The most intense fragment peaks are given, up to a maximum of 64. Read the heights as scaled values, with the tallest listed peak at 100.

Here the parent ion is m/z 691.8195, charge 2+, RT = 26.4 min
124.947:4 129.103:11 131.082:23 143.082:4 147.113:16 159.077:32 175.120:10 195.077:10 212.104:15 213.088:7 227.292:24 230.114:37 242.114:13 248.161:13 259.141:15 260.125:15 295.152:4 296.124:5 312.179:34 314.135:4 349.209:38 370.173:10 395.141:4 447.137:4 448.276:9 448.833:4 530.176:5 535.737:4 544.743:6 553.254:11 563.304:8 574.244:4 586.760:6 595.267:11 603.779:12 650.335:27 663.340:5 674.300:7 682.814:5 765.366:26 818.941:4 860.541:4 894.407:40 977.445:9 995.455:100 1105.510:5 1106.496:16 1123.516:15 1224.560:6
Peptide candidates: {"SATQTEDSDVTTK": "firm, 99%"}
Modifications: none | Formula: C54H91N15O27 | Error: +2.6 ppm | Intensity explained: 74% | Cleavages seen: 11 of 12 | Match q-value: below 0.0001 | Neutral mass: 1381.624 Da | Cleavage: one end was not made by the enzyme
Identified fragments:
ion	m/z
y1-H2O	129.10
a2	131.08
y1	147.11
b2	159.08
internal-TQ-H2O	212.10
internal-TQ	230.11
b3-H2O	242.11
y2	248.16
b3	260.13
y3	349.21
b4-H2O	370.17
internal-EDSD	447.14
y4	448.28
y10-H2O++	553.25
y5	563.30
y11-H2O++	603.78
y6	650.34
precursor-H2O++	682.81
y7	765.37
y8	894.41
y9-H2O	977.45
y9	995.46
y10-H2O	1105.51
y10-NH3	1106.50
y10	1123.52
y11	1224.56

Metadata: Derived from Arabidopsis thaliana. Sample conditions: strain: Col-0; material: seedlings, 7-day-old; extract: streptavidin pull-down of biotinylated proteins, on-bead trypsin digest. Digested with trypsin. MS/MS on Orbitrap Exploris 480, fragmentation by HCD.